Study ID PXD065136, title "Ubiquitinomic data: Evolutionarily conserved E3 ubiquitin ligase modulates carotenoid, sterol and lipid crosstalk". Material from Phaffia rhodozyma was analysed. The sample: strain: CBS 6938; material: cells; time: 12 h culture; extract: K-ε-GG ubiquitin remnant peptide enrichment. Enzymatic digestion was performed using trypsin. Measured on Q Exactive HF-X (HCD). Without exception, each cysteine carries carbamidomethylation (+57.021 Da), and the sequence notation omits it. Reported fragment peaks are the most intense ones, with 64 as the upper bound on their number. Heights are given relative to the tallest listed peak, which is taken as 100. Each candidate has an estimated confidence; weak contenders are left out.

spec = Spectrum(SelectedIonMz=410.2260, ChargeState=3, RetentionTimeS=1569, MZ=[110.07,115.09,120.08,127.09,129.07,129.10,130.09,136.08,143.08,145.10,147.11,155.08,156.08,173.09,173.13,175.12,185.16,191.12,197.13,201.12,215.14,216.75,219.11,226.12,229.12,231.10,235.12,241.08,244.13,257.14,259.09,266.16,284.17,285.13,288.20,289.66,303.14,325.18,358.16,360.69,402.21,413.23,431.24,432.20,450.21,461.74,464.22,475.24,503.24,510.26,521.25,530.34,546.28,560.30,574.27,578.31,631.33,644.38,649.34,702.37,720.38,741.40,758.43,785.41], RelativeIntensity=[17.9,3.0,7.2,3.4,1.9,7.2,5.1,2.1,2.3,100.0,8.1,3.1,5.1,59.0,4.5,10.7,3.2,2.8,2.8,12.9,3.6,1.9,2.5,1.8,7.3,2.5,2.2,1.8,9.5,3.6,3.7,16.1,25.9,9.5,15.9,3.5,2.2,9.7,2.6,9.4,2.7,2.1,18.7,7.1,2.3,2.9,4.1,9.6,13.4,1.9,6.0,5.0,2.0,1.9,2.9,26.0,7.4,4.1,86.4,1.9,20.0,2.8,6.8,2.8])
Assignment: VEEINNK[GG]LR
Chance of being right: 90%
Lower-ranked matches: n/a
Modifications: a diglycine remnant of ubiquitin on K7 | Elemental formula: C51H89N17O18 | Theoretical neutral mass: 1227.6571 Da | Error: -0.8 ppm | Share of listed intensity explained: 11% | Protein's organism: Phaffia rhodozyma | Order not fixed by the main ion series: V1-E2
Peak labels:
175.12 → y1+
288.20 → y2+
530.34 → y3+
644.38 → y4+
758.43 → y5+
229.12 → b2+
358.16 → b3+
741.40 → y5-NH3+
201.12 → a2+
Likely interfering peptide: TAAFFHK/2 at m/z 411.22, with y1+ 147.11, b2+ 173.09, b3+ 244.13, y2+ 284.17, y3+ 431.24, y4+ 578.31, y5+ 649.34, y6+ 720.38